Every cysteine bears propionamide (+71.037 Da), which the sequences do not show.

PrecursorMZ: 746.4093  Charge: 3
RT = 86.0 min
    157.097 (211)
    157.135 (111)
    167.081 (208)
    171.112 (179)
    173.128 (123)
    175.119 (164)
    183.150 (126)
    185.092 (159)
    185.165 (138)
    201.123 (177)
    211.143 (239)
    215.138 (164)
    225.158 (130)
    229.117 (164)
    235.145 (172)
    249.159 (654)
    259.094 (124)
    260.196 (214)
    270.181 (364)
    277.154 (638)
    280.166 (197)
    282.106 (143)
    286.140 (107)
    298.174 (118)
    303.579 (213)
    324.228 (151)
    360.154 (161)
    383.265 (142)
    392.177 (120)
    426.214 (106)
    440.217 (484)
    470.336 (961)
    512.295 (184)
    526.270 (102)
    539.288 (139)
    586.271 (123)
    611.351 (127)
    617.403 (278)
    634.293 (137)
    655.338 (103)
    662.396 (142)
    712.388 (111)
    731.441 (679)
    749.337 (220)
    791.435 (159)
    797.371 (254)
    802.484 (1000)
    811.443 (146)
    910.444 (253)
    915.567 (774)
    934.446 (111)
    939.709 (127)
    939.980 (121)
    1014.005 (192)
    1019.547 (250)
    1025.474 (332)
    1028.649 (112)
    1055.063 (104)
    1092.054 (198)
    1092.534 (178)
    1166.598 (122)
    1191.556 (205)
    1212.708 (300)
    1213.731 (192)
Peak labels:
157.10 int. PS-CO
167.08 int. PS-H2O
173.13 int. SL-CO
183.15 int. PL-CO
185.09 int. PS
201.12 int. SL
211.14 int. PL
229.12 int. VE
249.16 a2
259.09 int. EE
260.20 y2
277.15 b2
280.17 int. PSL-H2O
298.17 int. PSL
324.23 int. PLL
440.22 b3
470.34 y4
539.29 b4
617.40 y5
731.44 y6
797.37 b6
802.48 y7
910.44 b7
915.57 y8
1025.47 b8
1028.65 y9
1191.56 b10-H2O
Shortlist:
1. LYYVEELDPSLLANFPLLK (confidence 0.99)
Molecular formula: C108H165N21O30; Calculated mass: 2236.2031 Da; Precursor mass error: +1.3 ppm; Matched intensity: 60%; Cleavages seen: 13 of 18; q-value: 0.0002

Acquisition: The sample was taken from Bos taurus. Sample conditions: strain: German Holstein; material: kidney cortex and medulla; medium: total mixed ration, 15% crude protein. Proteolysis: trypsin. Spectra were acquired on Q Exactive HF.